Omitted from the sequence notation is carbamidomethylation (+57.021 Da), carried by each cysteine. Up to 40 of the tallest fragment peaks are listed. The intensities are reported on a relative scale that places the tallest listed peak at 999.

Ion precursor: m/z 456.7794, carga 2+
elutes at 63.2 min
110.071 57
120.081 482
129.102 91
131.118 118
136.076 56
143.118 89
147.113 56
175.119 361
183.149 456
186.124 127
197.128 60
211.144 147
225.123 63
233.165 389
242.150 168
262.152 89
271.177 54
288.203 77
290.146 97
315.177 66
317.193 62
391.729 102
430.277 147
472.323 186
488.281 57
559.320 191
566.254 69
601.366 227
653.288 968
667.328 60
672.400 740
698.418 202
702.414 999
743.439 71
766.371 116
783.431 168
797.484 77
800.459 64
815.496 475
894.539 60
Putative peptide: PLTEALIR (high, 99%)
Mods: none
Precursor mass error: +0.3 ppm
Matched intensity: 38%
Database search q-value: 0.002
Neutral mass: 911.544 Da
Peak assignments: 175.119: y1+, 183.149: a2+, 211.144: b2+, 271.177: y2-NH3+, 288.203: y2+, 472.323: y4+, 601.366: y5+, 702.414: y6+, 797.484: y7-H2O+, 815.496: y7+

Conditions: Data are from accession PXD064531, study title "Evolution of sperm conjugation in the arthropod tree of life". Recorded for this sample: organism: Cuerna striata; material: spermatostyles (pooled from several males); extract: SDS-PAGE gel slice, in-gel tryptic digest; fraction: gel slice 2. Digestion enzyme: trypsin. The spectra were recorded on Orbitrap Fusion Lumos.